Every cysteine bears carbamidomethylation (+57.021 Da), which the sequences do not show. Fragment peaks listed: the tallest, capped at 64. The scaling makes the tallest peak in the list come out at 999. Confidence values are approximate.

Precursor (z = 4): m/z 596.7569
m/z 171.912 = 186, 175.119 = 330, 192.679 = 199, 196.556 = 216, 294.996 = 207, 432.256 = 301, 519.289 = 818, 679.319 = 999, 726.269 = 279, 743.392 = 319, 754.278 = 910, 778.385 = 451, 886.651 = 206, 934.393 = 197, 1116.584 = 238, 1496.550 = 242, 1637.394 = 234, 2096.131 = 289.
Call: GLGEHDCDHNEDAGVVCSASVR (confidence 90%)
Molecular formula: C93H146N32O38S2
Monoisotopic mass: 2382.9917 Da
Mass error: +2.8 ppm
Share of listed intensity explained: 58%
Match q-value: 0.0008
Protein: Soluble scavenger receptor cysteine-rich domain-containing protein SSC5D (LOC115573554, A0A671VY82)
Taxon: Sparus aurata
Neutral mass: 2382.998 Da
Order taken from the database: G1-G14, A19-V21
What each peak is: y1 175.119 | y4 432.256 | y5 519.289 | y6 679.319 | b14 2+ 754.278 | y7 778.385

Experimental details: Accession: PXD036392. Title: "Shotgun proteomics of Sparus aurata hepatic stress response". The sample was sourced from Sparus aurata. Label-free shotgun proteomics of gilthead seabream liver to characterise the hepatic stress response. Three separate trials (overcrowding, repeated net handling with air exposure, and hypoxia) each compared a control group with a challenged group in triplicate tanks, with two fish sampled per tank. The protein sample was treated with trypsin for digestion. Instrument used: Q Exactive.